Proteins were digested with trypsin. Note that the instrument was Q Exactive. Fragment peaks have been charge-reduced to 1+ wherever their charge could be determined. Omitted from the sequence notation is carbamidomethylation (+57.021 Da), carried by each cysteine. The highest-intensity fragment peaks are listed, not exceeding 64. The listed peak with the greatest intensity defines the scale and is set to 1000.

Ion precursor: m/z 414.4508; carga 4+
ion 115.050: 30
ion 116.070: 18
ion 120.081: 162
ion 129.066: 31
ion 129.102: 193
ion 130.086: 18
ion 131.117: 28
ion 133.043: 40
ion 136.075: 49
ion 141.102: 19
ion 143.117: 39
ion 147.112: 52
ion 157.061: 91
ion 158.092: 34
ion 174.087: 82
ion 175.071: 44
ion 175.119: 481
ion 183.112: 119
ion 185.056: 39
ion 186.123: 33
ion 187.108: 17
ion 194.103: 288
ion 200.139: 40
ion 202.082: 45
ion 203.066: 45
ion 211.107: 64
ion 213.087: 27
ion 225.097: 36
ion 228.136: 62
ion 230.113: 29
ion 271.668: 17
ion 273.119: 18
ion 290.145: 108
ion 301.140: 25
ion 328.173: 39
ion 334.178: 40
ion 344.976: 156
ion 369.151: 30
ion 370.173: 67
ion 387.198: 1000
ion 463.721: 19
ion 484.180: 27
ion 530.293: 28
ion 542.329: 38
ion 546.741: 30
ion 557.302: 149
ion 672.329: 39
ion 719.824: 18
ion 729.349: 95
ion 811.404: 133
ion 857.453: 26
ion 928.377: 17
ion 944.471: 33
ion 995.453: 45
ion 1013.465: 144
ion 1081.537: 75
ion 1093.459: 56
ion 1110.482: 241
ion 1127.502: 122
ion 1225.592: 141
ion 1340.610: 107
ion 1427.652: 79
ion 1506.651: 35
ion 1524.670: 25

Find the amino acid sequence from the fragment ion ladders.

The precursor at m/z 414.4508, charge 4+, has a neutral mass of 1653.774 Da.

y ladder from the C-terminus, baseline water + proton = 19.018:
y1 175.119: +156.101 = R
y2 290.145: +115.026 = D
y3 387.198: +97.053 = P
y5 557.302: +170.104 = maybe A + V, or G + L/I; order not shown
y6 672.329: +115.027 = D
y7 729.349: +57.020 = G
y8 857.453: +128.104 = K
y9 944.471: +87.018 = S
y10 1081.537: +137.066 = H
y12 1225.592: +144.055 = maybe G + S; order not shown
y13 1340.610: +115.018 = D
y14 1427.652: +87.042 = S
Gap from the last y ion to MH+: 227.13 = maybe A + R, or L/I + N, or Q + V; order not shown

Reading, N- to C-terminus: (227.13 Da)SD(144.055 Da)HSKGD(170.104 Da)PDR (unresolved stretches are given as masses).

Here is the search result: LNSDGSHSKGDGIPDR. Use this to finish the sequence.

The gap of 227.13 is LN, calculated 227.127.
The gap of 144.055 is GS, calculated 144.053.
The gap of 170.104 is GI, calculated 170.106.
Peptide mass: 1653.771 Da (calculated).

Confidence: confident
Fragment matches: {"387.20": "y3", "175.12": "y1", "194.10": "y3 2+", "557.30": "y5", "1225.59": "y12", "290.15": "y2", "1340.61": "y13", "729.35": "y7", "174.09": "internal NS-CO", "1427.65": "y14", "1081.54": "y10", "370.17": "y3-NH3", "211.11": "b2-NH3", "228.14": "b2", "203.07": "internal SD", "202.08": "internal NS", "175.07": "internal SD-CO", "200.14": "a2", "672.33": "y6", "185.06": "internal SD-H2O", "225.10": "internal SH", "158.09": "y1-NH3", "186.12": "internal KG", "944.47": "y9", "369.15": "internal GSHS", "213.09": "internal PD", "857.45": "y8", "1524.67": "y15-NH3", "463.72": "b9 2+", "273.12": "y2-NH3"}